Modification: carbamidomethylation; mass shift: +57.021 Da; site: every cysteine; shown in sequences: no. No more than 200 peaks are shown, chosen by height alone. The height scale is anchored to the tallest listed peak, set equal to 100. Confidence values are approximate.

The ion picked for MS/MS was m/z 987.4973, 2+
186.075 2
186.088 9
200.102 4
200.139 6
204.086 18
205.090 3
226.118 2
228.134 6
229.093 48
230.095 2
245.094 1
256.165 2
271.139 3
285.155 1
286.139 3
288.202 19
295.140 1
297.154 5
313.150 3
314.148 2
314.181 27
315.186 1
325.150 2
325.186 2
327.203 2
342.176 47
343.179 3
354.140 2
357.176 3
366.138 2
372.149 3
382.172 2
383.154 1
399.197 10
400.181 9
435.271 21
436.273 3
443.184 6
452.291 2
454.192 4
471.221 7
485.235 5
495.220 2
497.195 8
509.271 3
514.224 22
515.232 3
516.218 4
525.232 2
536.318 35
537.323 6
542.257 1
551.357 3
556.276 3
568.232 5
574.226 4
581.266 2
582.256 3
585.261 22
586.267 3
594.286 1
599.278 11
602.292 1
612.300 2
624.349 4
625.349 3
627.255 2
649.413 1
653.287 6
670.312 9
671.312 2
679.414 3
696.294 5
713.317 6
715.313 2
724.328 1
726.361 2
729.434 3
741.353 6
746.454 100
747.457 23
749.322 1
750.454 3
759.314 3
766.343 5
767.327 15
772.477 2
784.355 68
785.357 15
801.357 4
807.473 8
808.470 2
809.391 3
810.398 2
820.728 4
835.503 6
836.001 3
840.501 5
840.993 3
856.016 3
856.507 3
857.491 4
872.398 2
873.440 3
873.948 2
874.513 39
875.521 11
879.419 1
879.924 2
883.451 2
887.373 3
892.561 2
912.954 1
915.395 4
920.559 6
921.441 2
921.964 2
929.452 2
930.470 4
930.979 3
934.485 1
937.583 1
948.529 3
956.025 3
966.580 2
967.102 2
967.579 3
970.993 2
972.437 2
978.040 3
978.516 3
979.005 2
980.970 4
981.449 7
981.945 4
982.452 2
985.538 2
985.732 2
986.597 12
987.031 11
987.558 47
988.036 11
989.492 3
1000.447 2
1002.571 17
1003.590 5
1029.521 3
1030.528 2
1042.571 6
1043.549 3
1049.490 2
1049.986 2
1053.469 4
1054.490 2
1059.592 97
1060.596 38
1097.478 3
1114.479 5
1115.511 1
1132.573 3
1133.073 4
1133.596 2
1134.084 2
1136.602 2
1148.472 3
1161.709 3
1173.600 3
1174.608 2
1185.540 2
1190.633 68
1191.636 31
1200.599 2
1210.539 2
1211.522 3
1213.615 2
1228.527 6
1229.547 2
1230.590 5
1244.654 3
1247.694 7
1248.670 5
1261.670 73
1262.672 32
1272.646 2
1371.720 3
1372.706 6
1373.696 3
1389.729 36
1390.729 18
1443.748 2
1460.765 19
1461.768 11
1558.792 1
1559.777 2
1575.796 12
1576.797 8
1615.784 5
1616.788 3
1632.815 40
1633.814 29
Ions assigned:
y2 +LR	288.20
y3 +F	435.27
y4 +T	536.32
y6 +PI	746.45
y7 +Q	874.51
y8 +Q	1002.57
y9 +G	1059.59
y10 +M	1190.63
y11 +A	1261.67
y12 +Q	1389.73
y13 +A	1460.77
y14 +D	1575.80
y15 +G	1632.82
y17^2 +NI	930.47
b2 +[+43.0058]-AN	229.09
b3 +I	342.18
b4 +G	399.20
b5 +D	514.22
b6 +A	585.26
b7 +Q	713.32
b8 +A	784.36
b9 +M	915.40
b12 +GQQ	1228.53
y6-NH3	729.43
y7-H2O	856.51
y7-NH3	857.49
y8-NH3	985.54
y9-NH3	1042.57
y10-NH3	1173.60
y11-NH3	1244.65
y12-H2O	1371.72
y12-NH3	1372.71
y13-NH3	1443.75
y15-NH3	1615.78
y17-NH3^2	921.96
b3-NH3	325.15
b4-NH3	382.17
b5-NH3	497.20
b6-NH3	568.23
b7-NH3	696.29
b8-H2O	766.34
b8-NH3	767.33
a3	314.18
GQ internal	186.09
AQ internal	200.10
NI-CO internal	200.14
QP internal	226.12
NI internal	228.13
AQA internal	271.14
NIG internal	285.16
IGD internal	286.14
GQQ internal	314.15
IGDA internal	357.18
GDAQ internal	372.15
NIGD internal	400.18
b2 M+1	230.10
a3 M+1	315.19
b3 M+1	343.18
y3 M+1	436.27
y4 M+1	537.32
b6 M+1	586.27
y6 M+1	747.46
b8 M+1	785.36
y7 M+1	875.52
y17^2 M+1	930.98
y9 M+1	1060.60
y10-NH3 M+1	1174.61
y10 M+1	1191.64
y11 M+1	1262.67
y12 M+1	1390.73
y13 M+1	1461.77
y14 M+1	1576.80
y15-NH3 M+1	1616.79
y15 M+1	1633.81
Match: [+43.0058]-ANIGDAQAMGQQPITFLR, 0.99
PTMs: carbamylation on the N-terminus
Elemental formula: C84H136N26O27S
Calculated monoisotopic mass: 1972.9789 Da
Mass error: +0.6 ppm
Backbone bonds with an ion: 15 of 17
From protein: Alanine aminotransferase 2 (GPT2, Q8TD30)
Residues: 93-110

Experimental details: Species of origin: Homo sapiens. Experimental condition: strain: BT-474; material: cultured breast cancer cells; extract: full proteome, hydrophilic strong anion exchange fractionation; fraction: 4. The digesting enzyme was trypsin. The experiment used HCD for fragmentation.